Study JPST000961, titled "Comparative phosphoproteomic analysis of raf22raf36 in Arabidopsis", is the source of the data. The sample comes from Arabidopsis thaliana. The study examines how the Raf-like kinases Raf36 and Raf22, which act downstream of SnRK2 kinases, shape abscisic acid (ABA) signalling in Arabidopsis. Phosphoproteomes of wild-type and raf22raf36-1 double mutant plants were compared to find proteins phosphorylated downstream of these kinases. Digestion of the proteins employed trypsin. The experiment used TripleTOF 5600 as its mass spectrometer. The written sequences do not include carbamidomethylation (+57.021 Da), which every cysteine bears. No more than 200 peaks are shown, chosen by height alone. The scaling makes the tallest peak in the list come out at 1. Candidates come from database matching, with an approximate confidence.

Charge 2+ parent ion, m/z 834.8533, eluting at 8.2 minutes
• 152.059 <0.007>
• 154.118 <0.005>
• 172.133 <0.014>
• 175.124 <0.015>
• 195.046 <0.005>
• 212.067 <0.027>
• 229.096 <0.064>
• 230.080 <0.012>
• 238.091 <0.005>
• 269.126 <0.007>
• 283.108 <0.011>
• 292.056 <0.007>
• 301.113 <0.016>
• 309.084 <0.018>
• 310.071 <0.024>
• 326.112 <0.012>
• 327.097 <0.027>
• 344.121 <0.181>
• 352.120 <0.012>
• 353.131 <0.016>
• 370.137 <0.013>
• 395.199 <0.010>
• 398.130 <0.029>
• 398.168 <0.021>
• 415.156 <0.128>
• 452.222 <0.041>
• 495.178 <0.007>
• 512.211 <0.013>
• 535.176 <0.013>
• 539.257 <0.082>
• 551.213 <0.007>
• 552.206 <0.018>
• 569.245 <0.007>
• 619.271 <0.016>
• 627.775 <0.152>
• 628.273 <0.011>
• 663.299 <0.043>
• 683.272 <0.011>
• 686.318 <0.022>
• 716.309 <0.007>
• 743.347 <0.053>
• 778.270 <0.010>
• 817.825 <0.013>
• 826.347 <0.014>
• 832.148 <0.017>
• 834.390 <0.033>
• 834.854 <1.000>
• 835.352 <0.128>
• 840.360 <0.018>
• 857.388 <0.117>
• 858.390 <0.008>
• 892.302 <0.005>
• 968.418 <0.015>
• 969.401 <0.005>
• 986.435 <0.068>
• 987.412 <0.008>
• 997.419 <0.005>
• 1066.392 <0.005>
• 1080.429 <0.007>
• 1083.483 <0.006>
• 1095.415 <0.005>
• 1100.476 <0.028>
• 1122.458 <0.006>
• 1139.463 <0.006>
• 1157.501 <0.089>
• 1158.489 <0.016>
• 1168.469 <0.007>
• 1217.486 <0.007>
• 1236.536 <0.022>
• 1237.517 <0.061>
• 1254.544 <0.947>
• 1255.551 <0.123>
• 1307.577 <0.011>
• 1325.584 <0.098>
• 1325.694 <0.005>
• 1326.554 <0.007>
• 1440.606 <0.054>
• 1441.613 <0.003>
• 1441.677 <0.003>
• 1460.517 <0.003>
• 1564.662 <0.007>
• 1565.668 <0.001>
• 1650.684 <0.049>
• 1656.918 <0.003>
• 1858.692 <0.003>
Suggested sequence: NNDAPGNENGFSGGYR
ID confidence: almost certain, 99%
Mods: none
Chemical formula: C68H97N23O27
Calculated monoisotopic mass: 1667.6924 Da
Mass error: -0.2 ppm
Share of listed intensity explained: 90%
Cleavages seen: 12 of 15
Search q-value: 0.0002
Protein: RGG repeats nuclear RNA binding protein C (RGGC, Q9LVT8)
Residues: 89-104
Neutral mass: 1667.692 Da
Order not shown by the fragments: G14-R16
Fragment annotation: 834.854 is precursor(2+), 1254.544 is y(12), 344.121 is b(3), 627.775 is y(12)(2+), 415.156 is b(4), 835.352 is precursor(2+) 13C, 1255.551 is y(12) 13C, 857.388 is y(8), 1325.584 is y(13), 1157.501 is y(11), 539.257 is y(5), 986.435 is y(9), 229.096 is b(2), 1237.517 is y(12)-NH3, 1440.606 is y(14), 743.347 is y(7), 663.299 is y(13)(2+), 452.222 is y(4), 398.130 is b(4)-NH3, 1100.476 is y(10), 327.097 is b(3)-NH3, 212.067 is b(2)-NH3, 1236.536 is y(12)-H2O, 686.318 is y(6), 398.168 is internal-NDAP, 840.360 is y(8)-NH3, 552.206 is b(6)-NH3, 301.113 is internal-NDA, 619.271 is y(12)-NH3(2+), 968.418 is y(9)-H2O, 826.347 is precursor-NH3(2+), 512.211 is b(5), 326.112 is b(3)-H2O, 628.273 is y(12)(2+) 13C, 683.272 is b(7), 1307.577 is y(13)-H2O, 395.199 is y(3), 858.390 is y(8) 13C, 269.126 is internal-PGN, 495.178 is b(5)-NH3, 551.213 is b(6)-H2O, 1217.486 is b(12), 1139.463 is y(11)-H2O, 969.401 is y(9)-NH3, 1441.613 is y(14) 13C